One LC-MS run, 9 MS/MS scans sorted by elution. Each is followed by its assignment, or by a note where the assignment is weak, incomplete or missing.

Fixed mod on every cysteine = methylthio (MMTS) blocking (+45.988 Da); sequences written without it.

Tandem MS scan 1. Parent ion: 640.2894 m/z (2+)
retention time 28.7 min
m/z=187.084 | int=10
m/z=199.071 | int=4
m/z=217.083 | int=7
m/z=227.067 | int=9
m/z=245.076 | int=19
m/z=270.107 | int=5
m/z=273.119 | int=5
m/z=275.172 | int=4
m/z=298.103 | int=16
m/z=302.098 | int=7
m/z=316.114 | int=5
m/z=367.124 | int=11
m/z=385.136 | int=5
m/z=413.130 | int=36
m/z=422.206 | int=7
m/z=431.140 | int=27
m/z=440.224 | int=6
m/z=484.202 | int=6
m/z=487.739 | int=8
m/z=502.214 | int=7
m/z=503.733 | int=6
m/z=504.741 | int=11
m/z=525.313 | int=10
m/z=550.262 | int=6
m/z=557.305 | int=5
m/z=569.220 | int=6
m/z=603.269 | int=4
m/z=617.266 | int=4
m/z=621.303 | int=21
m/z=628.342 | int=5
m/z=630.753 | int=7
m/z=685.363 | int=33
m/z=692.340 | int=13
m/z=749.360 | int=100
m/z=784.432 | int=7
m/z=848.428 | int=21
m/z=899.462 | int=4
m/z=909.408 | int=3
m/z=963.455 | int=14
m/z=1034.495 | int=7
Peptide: EDADVGAAQM(ox)GAK at M+1
Certainty: near certain, 99%
Elemental formula: C50H83N15O22S; Monoisotopic mass: 1277.5558 Da; From protein: proline--tRNA ligase (HPBE_LOCUS5599, A0A3P7XHK6); Position in protein: 512-524; Order not fixed by the main ion series: E1-D2, G11-K13
Peak identities: 749.360 y8, 413.130 b4-18, 685.363 y8-64, 431.140 b4, 848.428 y9, 621.303 y6, 245.076 b2, 298.103 b3-18, 963.455 y10, 692.340 y7, 227.067 b2-18, 1034.495 y11, 422.206 y4, 217.083 a2, 302.098 internal DAD, 784.432 y9-64, 550.262 y5, 569.220 b6-18, 316.114 b3, 628.342 y7-64, 557.305 y6-64, 899.462 y10-64, 275.172 y3

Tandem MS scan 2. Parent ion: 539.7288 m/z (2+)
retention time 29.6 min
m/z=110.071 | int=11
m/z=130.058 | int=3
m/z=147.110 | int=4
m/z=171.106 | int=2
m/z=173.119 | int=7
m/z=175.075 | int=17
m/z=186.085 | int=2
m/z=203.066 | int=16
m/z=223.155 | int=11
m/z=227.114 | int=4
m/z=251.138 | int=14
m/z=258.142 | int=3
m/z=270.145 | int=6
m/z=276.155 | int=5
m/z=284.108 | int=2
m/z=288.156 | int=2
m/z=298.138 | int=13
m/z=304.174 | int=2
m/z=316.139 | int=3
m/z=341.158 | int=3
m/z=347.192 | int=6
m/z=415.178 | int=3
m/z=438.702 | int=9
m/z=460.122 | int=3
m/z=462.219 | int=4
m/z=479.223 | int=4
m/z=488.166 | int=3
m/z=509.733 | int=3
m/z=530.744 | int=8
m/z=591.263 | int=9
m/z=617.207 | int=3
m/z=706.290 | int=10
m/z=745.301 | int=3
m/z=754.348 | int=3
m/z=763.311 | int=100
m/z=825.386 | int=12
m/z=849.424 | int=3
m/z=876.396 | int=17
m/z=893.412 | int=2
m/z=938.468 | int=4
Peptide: DSIGDEN(deam)AEK
Certainty: near certain, 99%
Elemental formula: C42H67N11O22; Monoisotopic mass: 1077.4462 Da; From protein: F-BAR domain-containing protein (HPBE_LOCUS9834, A0A3P7ZEG5); Order not fixed by the main ion series: D1-S2
Peak identities: 763.311 y7, 876.396 y8, 203.066 b2, 298.138 b3-18, 706.290 y6, 591.263 y5, 438.702 y8^2, 347.192 y3, 276.155 y2, 147.110 y1, 462.219 y4, 258.142 y2-18, 745.301 y7-18, 288.156 a3

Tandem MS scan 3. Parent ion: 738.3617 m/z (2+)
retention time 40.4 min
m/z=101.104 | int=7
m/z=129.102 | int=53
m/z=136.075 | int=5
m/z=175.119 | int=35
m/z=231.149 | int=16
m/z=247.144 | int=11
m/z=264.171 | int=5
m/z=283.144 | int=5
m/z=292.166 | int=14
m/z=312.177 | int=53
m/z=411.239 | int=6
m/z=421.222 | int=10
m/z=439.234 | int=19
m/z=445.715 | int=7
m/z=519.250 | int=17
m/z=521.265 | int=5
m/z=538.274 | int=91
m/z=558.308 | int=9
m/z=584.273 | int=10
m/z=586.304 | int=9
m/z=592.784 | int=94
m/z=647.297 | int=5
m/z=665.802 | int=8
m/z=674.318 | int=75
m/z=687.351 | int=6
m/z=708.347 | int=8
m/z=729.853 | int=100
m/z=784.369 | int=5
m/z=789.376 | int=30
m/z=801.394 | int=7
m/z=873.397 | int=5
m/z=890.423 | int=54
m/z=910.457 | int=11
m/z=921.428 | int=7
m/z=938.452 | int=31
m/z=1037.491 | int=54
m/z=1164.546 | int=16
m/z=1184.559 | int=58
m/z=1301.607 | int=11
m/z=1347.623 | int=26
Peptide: KYFFTNHPEHR
Certainty: near certain, 99%
Elemental formula: C69H94N20O17; Monoisotopic mass: 1474.7106 Da; Order not fixed by the main ion series: P8-E9
Peak identities: 729.853 precursor-17^2, 592.784 y9^2, 538.274 y4, 674.318 y10^2, 1184.559 y9, 890.423 y7, 1037.491 y8, 312.177 y2, 175.119 y1, 938.452 b7, 789.376 y6, 1347.623 y10, 439.234 b3, 519.250 y8^2, 1164.546 b9, 292.166 b2, 1301.607 b10, 910.457 a7, 584.273 y9-17^2, 421.222 b3-18, 586.304 b4, 558.308 a4, 665.802 y10-17^2, 445.715 y7^2, 921.428 b7-17, 801.394 b6, 411.239 a3, 687.351 b5, 136.075 imm Y, 784.369 b6-17, 873.397 y7-17, 264.171 a2

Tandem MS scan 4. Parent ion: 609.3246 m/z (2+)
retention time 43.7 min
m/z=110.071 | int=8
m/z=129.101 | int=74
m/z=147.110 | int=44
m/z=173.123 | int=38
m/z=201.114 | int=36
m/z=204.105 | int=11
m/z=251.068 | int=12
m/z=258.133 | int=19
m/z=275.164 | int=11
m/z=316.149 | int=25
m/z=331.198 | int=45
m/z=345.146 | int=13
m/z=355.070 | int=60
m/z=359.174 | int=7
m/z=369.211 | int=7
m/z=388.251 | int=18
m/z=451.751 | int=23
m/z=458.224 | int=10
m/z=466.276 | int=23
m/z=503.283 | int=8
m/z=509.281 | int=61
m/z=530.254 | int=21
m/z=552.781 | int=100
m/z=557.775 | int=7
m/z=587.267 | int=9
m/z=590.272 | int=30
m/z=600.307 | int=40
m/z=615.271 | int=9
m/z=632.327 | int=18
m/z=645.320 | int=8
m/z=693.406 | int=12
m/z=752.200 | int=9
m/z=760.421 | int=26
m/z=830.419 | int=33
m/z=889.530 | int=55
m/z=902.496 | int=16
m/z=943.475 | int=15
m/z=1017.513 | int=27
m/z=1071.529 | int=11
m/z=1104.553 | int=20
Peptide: LSDAAKEDLQK
Certainty: near certain, 99%
Elemental formula: C51H88N14O20; Monoisotopic mass: 1216.6299 Da; From protein: Fatty-acid and retinol-binding protein 1 (HPBE_LOCUS23575, A0A183GLK6); Position in protein: 145-155; Order not fixed by the main ion series: D8-L9
Peak identities: 552.781 y10^2, 129.101 y1-18, 1017.513 y9, 760.421 y6, 316.149 b3, 451.751 y8^2, 1104.553 y10, 632.327 y5, 902.496 y8, 943.475 b9, 1071.529 b10, 458.224 b5, 503.283 y4

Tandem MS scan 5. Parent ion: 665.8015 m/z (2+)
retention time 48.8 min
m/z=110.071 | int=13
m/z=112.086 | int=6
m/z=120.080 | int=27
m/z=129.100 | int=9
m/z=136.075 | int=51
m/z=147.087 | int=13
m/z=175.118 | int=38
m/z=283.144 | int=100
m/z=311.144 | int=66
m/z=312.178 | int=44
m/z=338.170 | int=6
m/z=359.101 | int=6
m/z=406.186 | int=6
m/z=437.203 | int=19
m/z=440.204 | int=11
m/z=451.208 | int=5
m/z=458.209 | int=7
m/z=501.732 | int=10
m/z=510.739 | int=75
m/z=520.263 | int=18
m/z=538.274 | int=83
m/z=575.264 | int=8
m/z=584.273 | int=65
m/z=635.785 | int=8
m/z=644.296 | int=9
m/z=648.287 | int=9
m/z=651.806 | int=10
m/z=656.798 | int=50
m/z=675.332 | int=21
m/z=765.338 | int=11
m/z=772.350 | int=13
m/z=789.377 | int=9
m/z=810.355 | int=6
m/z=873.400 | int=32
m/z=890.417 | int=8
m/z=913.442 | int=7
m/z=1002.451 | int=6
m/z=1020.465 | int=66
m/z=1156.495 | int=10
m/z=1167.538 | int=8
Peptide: YFFTN(-nh3)HPEHR
Certainty: likely, 70%
Peak identities: 283.144 a2, 538.274 y4, 510.739 y8^2, 311.144 b2, 1020.465 y8, 584.273 y9^2, 136.075 imm Y, 656.798 precursor-18^2, 312.178 y2, 175.118 y1, 873.400 y7, 120.080 imm F, 675.332 y5, 437.203 y7^2, 520.263 y4-18, 110.071 imm H, 772.350 y6, 1156.495 b9, 501.732 y8-18^2, 1167.538 y9, 575.264 y9-18^2, 458.209 b3, 338.170 y5^2, 1002.451 y8-18, 112.086 imm R-17

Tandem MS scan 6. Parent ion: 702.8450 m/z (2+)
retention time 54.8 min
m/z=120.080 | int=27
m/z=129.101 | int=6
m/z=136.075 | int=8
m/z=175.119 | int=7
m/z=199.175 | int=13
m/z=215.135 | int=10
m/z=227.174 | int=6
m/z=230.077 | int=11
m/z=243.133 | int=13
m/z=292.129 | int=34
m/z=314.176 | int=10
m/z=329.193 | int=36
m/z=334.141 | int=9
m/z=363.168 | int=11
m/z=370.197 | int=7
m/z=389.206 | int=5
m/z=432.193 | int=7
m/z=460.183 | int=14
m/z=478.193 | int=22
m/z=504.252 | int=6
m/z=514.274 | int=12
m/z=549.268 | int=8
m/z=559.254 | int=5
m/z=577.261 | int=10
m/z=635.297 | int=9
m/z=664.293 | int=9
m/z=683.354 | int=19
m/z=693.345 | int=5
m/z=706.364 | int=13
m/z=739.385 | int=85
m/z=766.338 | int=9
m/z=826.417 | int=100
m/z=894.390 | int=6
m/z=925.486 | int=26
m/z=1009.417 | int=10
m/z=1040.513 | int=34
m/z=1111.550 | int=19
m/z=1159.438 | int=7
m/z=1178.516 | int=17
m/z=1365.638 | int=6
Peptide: SGFADVSPQGQPGR at M+2
Certainty: near certain, 99%
Elemental formula: C59H91N19O21; Monoisotopic mass: 1401.6637 Da; From protein: Calcium binding EGF domain protein (HPBE_LOCUS5307, A0A183FFJ6); Position in protein: 190-203; Order not fixed by the main ion series: S1-F3, P8-Q9, G10-Q11, P12-G13
Peak identities: 826.417 y8, 739.385 y7, 329.193 y3, 1040.513 y10, 292.129 b3, 120.080 imm F, 925.486 y9, 478.193 b5, 1111.550 y11, 460.183 b5-18, 514.274 y5, 363.168 b4, 577.261 b6, 664.293 b7, 334.141 internal FAD, 549.268 a6, 175.119 y1, 370.197 y7^2, 559.254 b6-18

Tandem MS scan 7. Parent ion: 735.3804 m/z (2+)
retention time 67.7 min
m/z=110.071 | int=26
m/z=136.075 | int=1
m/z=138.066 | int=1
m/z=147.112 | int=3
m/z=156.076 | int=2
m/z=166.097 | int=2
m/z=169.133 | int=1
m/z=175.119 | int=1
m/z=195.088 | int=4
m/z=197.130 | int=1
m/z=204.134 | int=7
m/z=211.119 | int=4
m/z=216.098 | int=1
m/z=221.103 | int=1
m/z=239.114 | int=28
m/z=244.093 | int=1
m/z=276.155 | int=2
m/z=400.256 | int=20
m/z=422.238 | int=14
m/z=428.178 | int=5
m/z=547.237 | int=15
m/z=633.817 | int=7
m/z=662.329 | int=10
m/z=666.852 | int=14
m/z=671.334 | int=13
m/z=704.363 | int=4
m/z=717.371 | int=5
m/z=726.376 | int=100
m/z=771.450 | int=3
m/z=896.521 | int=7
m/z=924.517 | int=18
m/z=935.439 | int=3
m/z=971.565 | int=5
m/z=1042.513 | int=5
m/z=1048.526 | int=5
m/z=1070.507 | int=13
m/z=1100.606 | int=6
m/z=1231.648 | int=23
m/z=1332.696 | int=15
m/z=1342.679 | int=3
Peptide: unidentified

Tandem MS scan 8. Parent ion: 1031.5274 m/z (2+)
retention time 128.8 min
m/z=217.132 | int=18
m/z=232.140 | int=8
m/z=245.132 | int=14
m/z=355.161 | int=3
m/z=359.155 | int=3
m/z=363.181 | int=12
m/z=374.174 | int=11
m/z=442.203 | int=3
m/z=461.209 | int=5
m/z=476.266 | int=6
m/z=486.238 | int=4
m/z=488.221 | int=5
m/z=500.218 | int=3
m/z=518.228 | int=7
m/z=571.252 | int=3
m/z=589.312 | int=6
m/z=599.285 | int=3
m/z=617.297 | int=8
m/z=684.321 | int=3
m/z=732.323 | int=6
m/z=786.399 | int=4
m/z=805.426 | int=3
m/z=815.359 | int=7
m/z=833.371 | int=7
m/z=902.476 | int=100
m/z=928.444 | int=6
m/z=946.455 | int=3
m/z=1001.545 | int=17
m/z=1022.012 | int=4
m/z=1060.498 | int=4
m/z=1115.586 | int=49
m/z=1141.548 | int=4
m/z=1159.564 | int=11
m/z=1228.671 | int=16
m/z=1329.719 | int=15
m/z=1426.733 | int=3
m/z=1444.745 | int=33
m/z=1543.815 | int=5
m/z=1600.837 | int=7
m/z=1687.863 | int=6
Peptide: MLESGVDTINVPSELIMGR at M+1
Certainty: near certain, 99%
Elemental formula: C87H149N23O30S2; Monoisotopic mass: 2060.0282 Da; From protein: Lipocalin/cytosolic fatty-acid binding domain-containing protein (HPBE_LOCUS17159, A0A183G656); Position in protein: 40-58; Order not fixed by the main ion series: M1-L2, S13-L15, G18-R19
Peak identities: 902.476 y8, 1115.586 y10, 1444.745 y13, 1001.545 y9, 1228.671 y11, 1329.719 y12, 245.132 b2, 363.181 y3, 374.174 b3, 1159.564 b11, 232.140 y2, 617.297 b6, 815.359 b8-18, 833.371 b8, 1600.837 y15, 518.228 b5, 476.266 y4, 1687.863 y16, 928.444 b9-18, 732.323 b7, 1543.815 y14, 461.209 b4, 1060.498 b10, 1141.548 b11-18, 1022.012 precursor-18^2, 946.455 b9, 599.285 b6-18, 500.218 b5-18, 805.426 y7, 359.155 internal SGVD, 1426.733 y13-18

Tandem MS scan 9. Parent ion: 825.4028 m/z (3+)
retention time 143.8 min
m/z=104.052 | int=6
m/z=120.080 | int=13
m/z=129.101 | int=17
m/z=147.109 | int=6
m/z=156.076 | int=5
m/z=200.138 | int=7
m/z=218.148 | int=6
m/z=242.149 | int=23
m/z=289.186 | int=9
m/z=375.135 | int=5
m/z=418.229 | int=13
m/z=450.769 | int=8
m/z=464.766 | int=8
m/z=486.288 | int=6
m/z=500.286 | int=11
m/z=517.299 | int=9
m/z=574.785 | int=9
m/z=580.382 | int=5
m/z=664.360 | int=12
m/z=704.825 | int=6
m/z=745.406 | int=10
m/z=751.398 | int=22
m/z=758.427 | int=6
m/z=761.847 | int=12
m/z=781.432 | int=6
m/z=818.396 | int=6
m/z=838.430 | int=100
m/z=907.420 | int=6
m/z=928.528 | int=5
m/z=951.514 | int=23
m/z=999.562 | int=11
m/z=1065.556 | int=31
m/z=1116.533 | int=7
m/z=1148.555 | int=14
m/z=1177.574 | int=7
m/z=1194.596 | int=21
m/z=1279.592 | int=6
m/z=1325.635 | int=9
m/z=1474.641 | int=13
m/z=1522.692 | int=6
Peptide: IQKPISNFACMENISSFVEAAK at M+1
Certainty: near certain, 99%
Elemental formula: C108H173N27O33S3; Monoisotopic mass: 2472.1851 Da; From protein: Calponin-homology (CH) domain-containing protein (HPBE_LOCUS17344, A0A183G6K9); Position in protein: 23-44; Order not fixed by the main ion series: I1-Q2, K3-I5, S6-F8, A21-K22
Peak identities: 838.430 y8, 1065.556 y10, 242.149 b2, 951.514 y9, 751.398 y7, 1194.596 y11, 129.101 y1-18, 1148.555 b10, 120.080 imm F, 418.229 y4, 1474.641 y13, 664.360 y6, 761.847 b13^2, 999.562 b9, 500.286 b9^2, 1325.635 y12, 517.299 y5, 289.186 y3, 574.785 b10^2, 464.766 b8^2, 1177.574 y11-17, 1116.533 y20^2, 200.138 y2-18, 104.052 imm M, 704.825 b12^2, 1279.592 b11, 1522.692 b13, 218.148 y2, 818.396 b14^2, 580.382 b5, 928.528 b8, 375.135 internal MEN

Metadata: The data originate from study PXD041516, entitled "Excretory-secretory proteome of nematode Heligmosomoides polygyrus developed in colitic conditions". The sample comes from Heligmosomoides polygyrus bakeri. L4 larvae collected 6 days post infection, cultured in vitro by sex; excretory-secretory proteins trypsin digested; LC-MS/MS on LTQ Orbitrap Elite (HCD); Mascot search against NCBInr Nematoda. The sample: material: excretory-secretory products; time: L4 stage (6 days post infection). The proteins underwent trypsin digestion. Instrument used: LTQ Orbitrap Elite.